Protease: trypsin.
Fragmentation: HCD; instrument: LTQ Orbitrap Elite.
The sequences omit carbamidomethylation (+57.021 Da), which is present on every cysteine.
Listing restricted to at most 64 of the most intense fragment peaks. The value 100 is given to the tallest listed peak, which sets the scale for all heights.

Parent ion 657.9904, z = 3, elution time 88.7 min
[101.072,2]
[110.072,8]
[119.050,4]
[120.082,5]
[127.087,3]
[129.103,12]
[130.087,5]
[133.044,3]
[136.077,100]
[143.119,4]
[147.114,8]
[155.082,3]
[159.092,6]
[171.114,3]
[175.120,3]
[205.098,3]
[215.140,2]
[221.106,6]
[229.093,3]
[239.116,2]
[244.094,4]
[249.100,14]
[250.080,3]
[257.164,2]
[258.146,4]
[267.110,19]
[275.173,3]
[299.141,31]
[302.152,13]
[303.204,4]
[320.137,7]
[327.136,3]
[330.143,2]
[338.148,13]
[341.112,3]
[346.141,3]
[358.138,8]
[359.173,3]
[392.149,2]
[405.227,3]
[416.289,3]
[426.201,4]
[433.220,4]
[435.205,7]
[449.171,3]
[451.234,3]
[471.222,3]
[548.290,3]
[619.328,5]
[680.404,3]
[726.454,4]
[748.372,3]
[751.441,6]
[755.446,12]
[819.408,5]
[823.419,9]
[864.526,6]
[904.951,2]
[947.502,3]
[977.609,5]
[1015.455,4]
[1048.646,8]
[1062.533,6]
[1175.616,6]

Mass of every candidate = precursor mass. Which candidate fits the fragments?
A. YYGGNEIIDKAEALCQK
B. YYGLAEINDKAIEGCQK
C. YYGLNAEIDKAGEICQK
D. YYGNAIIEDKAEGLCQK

The answer is YYGGNEIIDKAEALCQK, option A.

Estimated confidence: confident
Annotation: {"147.11": "y1 +K", "275.17": "y2 +Q", "435.21": "y3 +C", "548.29": "y4 +L", "619.33": "y5 +A", "748.37": "y6 +E", "819.41": "y7 +A", "947.50": "y8 +K", "1062.53": "y9 +D", "1175.62": "y10 +I", "823.42": "y15^2", "904.95": "y16^2 +Y", "327.14": "b2 +YY", "129.10": "y1-H2O", "130.09": "y1-NH3", "257.16": "y2-H2O", "258.15": "y2-NH3", "299.14": "a2", "229.09": "int GGN", "244.09": "int NE", "358.14": "int GGNE", "101.07": "imm(Q)", "133.04": "imm(C(cam))", "136.08": "imm(Y)"}
Further peaks fit a co-eluting peptide: EHALLAYTLGVK/2 at m/z 657.88, with b2 267.11, y3 303.20, b3 338.15, y4 416.29, b4 451.23, y6 680.40, y7 751.44, y8 864.53, y9 977.61, y10 1048.65